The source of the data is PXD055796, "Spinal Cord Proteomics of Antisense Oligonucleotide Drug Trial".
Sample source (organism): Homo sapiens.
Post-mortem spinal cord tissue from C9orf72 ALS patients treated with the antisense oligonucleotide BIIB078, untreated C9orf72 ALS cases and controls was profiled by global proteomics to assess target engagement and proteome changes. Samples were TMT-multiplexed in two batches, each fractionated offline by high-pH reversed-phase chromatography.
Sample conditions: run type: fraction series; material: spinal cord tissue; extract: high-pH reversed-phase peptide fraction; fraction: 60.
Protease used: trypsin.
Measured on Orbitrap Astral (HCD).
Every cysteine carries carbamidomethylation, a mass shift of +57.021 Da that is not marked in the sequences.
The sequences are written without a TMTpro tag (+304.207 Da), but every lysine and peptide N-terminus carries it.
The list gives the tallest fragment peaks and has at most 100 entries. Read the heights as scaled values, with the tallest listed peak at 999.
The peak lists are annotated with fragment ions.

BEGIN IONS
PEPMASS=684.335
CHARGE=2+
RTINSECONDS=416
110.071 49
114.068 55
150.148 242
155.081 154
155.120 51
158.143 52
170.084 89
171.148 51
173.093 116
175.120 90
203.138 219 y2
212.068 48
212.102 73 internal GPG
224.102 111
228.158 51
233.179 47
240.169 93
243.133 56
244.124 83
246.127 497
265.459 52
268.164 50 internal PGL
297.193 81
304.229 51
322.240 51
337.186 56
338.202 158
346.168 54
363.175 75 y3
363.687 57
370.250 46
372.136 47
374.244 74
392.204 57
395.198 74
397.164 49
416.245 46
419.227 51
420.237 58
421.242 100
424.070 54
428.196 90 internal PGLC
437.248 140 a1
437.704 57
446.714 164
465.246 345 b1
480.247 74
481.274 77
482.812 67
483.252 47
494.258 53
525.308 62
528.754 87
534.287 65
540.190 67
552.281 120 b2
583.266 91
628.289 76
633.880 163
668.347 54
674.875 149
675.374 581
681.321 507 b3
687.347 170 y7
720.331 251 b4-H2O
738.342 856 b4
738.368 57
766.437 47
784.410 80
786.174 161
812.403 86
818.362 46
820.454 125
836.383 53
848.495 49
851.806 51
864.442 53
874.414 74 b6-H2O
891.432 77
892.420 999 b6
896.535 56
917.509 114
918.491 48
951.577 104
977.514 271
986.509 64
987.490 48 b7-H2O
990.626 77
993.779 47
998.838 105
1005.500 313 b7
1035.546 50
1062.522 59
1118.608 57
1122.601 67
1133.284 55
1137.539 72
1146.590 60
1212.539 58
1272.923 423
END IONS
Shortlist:
1. CSEGPGLCLA [confident, 99%]
Mods: only the fixed ones | Chemical formula: C50[13C]7H95N13[15N]2O19S2 | Bonds covered: 7 of 9 | From protein: Deaminated glutathione amidase (NIT1, Q86X76) | Protein positions: 285-294 | Specificity: one end was not made by the enzyme